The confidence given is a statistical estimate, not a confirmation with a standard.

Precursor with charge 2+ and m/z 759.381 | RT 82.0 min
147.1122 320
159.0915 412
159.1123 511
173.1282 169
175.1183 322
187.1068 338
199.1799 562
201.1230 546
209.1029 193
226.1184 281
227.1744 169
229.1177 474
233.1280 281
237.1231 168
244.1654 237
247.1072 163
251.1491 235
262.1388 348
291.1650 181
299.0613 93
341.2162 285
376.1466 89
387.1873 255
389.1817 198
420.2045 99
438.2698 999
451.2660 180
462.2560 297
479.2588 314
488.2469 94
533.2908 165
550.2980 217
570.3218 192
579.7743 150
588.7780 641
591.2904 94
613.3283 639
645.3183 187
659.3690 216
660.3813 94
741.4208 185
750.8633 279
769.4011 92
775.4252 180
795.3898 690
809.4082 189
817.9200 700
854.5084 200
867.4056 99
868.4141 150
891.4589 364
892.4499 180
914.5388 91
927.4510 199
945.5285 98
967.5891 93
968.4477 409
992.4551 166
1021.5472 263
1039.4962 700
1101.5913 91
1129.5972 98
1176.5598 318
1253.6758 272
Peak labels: 147.1122 y1 +K; 262.1388 y2 +D; 462.2560 y4 +SL; 591.2904 y5 +E; 867.4056 y7 +FE; 968.4477 y8 +T; 1039.4962 y9 +A; 1176.5598 y10 +H; 588.7780 y10++; 645.3183 y11++ +L; 229.1177 b2 +DI; 479.2588 b4 +LH; 550.2980 b5 +A; 927.4510 b8 +TFE; 579.7743 y10-H2O++; 201.1230 a2; 451.2660 a4; 750.8633 prec-NH3++
Ranked matches:
1. DILHATFEESLDK | 99%
Elemental formula: C67H104N16O24
Explained intensity: 33%
Backbone bonds with an ion: 9 of 12
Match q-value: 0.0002
Source protein: General transcription factor 3C polypeptide 1 (Gtf3c1, Q63505)
Residues: 1292-1304
Species: Rattus norvegicus

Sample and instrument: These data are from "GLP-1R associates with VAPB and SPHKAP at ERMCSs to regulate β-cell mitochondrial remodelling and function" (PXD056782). Sample organism: Rattus norvegicus. Experimental condition: material: beta cell line (insulinoma cells); extract: anti-FLAG co-immunoprecipitate, on-bead tryptic digest. For digestion, trypsin was used. The instrument in this experiment was Q Exactive; ions were fragmented by HCD.